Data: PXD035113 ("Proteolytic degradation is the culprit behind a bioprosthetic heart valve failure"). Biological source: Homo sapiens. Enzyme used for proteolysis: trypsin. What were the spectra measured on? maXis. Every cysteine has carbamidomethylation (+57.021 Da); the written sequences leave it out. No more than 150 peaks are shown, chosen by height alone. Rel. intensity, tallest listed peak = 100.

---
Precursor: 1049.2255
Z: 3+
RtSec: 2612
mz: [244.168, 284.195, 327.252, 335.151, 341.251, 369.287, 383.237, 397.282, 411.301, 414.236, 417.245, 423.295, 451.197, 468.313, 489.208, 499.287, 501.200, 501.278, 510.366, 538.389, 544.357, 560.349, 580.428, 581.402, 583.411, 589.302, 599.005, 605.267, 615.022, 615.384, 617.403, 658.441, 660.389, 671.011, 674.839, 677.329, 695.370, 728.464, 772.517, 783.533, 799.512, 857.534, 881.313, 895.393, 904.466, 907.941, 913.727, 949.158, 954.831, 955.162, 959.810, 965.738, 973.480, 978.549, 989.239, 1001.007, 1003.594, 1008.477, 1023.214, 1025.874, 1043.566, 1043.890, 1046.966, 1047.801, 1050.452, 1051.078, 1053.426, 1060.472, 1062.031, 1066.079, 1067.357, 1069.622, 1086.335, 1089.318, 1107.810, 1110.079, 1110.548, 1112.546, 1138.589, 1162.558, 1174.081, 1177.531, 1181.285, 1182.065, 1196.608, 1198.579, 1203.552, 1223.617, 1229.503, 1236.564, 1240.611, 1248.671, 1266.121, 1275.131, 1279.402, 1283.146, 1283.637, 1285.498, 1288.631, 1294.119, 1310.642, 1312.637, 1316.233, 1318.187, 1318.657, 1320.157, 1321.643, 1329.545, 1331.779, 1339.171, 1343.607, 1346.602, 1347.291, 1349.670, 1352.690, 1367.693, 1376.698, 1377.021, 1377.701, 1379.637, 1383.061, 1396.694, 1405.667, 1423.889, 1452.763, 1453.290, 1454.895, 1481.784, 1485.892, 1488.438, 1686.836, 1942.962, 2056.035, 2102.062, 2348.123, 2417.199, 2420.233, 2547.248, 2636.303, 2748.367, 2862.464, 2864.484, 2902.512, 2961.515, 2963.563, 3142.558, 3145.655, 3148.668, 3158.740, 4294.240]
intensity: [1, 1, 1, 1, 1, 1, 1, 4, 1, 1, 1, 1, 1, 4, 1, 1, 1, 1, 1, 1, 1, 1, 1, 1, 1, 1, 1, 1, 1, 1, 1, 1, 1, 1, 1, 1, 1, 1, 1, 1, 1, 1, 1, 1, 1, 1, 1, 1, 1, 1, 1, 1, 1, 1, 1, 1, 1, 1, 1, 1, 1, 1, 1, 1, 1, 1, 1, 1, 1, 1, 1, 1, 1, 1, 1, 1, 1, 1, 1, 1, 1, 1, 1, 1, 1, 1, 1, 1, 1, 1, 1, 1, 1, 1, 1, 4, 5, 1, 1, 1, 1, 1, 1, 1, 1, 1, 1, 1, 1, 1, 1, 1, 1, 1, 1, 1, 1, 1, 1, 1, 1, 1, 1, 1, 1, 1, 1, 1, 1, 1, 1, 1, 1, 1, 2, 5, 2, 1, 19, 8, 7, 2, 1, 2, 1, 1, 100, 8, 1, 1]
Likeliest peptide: ALVLIAFAQYLQQCPFEDHVKLVNEVT
Probability: 0.90
Chemical formula: C145H225N35O41S | Matched intensity: 66% | Backbone bonds with an ion: 11 of 26 | Protein match: Albumin (ALB, P02768) | Location: 45-71
Peak annotations:
- 284.20: b3
- 369.29: a4
- 397.28: b4
- 510.37: b5
- 581.40: b6
- 728.46: b7
- 799.51: b8
- 907.94: y15^2+
- 954.83: y24^3+
- 955.16: y24^3+ isotope
- 1043.57: parent-NH3^3+
- 1174.08: y19^2+
- 1283.15: y21^2+
- 1283.64: y21^2+ isotope
- 1318.66: y22^2+
- 1331.78: b12
- 1686.84: y14
- 1942.96: y16
- 2056.04: y17
- 2547.25: y21-H2O
- 2636.30: y22
- 2862.46: y24
- 2961.52: y25
- 3145.66: parent